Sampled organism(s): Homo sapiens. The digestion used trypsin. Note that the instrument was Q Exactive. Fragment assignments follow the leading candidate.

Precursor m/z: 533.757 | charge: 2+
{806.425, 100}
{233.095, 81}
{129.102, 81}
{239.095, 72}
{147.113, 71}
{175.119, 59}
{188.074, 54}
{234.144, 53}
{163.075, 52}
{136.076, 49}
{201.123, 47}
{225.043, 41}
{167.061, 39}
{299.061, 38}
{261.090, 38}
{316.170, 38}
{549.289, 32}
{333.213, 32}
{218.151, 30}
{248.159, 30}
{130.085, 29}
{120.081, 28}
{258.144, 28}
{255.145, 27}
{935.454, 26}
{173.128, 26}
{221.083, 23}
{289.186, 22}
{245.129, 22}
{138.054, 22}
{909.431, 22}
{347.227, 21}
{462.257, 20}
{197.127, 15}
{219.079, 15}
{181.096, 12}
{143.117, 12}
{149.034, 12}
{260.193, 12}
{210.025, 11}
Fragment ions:
y1	147.113
y2	248.159
y3	347.227
y4	462.257
y5	549.289
y8	806.425
y9	935.454
b2	261.090
y1-H2O	129.102
y1-NH3	130.085
a2	233.095
int. SGL	258.144
Peptide matches:
  MESGLSDVTK (confidence 0.99)
PTMs: none
Backbone bonds with an ion: 7 of 9
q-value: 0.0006
Species: Homo sapiens
Measured neutral mass: 1065.499 Da